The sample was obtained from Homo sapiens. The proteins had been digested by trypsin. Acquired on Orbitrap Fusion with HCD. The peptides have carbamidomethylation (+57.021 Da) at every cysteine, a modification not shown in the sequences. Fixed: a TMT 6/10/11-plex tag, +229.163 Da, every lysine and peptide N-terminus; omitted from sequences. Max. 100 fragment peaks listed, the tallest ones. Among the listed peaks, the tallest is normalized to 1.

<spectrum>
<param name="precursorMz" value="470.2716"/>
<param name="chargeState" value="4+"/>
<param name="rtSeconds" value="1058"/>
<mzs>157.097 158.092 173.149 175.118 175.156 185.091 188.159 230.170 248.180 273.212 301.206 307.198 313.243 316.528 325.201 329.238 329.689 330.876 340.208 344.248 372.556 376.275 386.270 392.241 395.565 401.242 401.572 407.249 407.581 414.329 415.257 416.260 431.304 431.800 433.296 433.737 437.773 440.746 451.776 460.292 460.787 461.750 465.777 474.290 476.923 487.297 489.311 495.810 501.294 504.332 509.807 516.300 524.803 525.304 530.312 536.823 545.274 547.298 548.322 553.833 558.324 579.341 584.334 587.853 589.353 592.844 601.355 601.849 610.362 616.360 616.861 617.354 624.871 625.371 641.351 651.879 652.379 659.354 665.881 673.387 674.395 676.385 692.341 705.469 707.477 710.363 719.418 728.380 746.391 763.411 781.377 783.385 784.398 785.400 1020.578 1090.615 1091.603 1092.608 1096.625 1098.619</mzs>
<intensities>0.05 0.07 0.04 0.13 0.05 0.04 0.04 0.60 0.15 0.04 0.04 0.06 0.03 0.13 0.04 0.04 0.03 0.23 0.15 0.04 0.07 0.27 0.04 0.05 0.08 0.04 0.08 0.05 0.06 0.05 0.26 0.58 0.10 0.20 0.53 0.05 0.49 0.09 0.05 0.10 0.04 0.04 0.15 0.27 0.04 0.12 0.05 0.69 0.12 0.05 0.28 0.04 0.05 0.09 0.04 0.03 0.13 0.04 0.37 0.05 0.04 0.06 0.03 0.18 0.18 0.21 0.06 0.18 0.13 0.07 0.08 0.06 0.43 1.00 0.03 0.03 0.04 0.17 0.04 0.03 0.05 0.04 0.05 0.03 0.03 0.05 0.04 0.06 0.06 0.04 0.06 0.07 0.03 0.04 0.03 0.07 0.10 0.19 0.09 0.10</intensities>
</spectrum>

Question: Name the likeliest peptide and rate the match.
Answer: RPRPPNAPSQDGK
Confidence in the match: near certain

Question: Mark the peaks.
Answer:
376.275: y1+ +K
433.296: y2+ +G
548.322: y3+ +D
676.385: y4+ +Q
763.411: y5+ +S
386.270: b1+ +R
474.290: b6++
316.528: b6+++
509.807: b7++ +A
340.208: b7+++
372.556: b8+++ +P
601.849: b9++ +S
401.572: b9+++
665.881: b10++ +Q
530.312: y3-H2O+
659.354: y4-NH3+
329.689: y4-H2O++
746.391: y5-NH3+
501.294: b7-NH3++
592.844: b9-H2O++
230.170: cleaved tag

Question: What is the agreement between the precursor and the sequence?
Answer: The expected m/z is 470.2732, making the error -3.4 ppm.

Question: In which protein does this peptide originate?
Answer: Y-box-binding protein 3 (YBX3, P16989), residues 338 to 350.